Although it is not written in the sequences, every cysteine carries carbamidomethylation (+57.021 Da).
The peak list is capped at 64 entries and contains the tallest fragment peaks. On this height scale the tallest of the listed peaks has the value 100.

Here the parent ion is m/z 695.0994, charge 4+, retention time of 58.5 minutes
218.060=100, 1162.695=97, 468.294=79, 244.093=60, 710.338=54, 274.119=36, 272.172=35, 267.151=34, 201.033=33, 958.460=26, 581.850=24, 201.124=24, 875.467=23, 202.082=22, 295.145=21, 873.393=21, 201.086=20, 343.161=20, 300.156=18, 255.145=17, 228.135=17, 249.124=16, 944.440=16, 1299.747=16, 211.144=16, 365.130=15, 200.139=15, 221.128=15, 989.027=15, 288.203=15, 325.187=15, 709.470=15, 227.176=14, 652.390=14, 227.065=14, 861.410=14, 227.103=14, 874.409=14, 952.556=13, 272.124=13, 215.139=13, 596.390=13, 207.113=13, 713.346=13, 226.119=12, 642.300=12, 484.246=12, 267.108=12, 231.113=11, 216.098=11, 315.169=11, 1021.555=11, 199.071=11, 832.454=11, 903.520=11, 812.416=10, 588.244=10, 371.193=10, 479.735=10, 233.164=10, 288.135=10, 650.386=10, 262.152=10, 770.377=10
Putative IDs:
1) GCFFTTSGGLSSFEHPLNELKPVPR 0.90
Modifications: only the fixed ones
Chemical formula: C125H189N33O37S
Matched intensity: 40%
Bonds covered: 11 of 24
Neutral mass: 2776.368 Da
Order taken from the database: G1-C2, F4-S7, G8-L10, S11-E14, P16-L17, N18-E19, P22-V23, P24-R25
Marked peaks:
  202.082 int(SGG)
  218.060 b2
  228.135 int(GGL)
  255.145 y2-NH3
  272.172 y2
  315.169 int(SGGL)
  325.187 int(PLN)
  365.130 b3
  468.294 y4
  581.850 y10²⁺
  596.390 y5
  650.386 y11²⁺
  709.470 y6
  875.467 y15²⁺
  952.556 y8
  989.027 y18²⁺
  1162.695 y10
  1299.747 y11

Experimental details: Enzymatic digestion was performed using trypsin. The fragments were produced by HCD.